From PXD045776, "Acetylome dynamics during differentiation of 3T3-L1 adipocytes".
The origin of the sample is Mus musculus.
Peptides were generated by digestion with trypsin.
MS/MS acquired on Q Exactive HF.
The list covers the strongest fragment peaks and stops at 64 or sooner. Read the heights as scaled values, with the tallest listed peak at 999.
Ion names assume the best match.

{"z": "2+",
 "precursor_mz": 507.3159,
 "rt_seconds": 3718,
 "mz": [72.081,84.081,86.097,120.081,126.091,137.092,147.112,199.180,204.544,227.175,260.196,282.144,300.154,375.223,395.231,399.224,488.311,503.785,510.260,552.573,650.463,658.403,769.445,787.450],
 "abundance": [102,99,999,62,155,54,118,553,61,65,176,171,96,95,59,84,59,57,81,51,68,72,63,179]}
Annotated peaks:
147.112 → y1
260.196 → y2
375.223 → y3
488.311 → y4
787.450 → y6
227.175 → b2
769.445 → y6-H2O
199.180 → a2
282.144 → internal EK(ac)-H2O
300.154 → internal EK(ac)
399.224 → internal K(ac)LD
84.081 → Imm-K-NH3
86.097 → Imm-L/I
126.091 → Imm-K(ac)-NH3
Best match: LIEK(ac)LDIK [99%]
Elemental formula: C47H84N10O14; Intensity explained: 81%; Bonds covered: 5 of 7; From protein: Elongation factor 2 (Eef2, P58252); Order taken from the database: E3-K4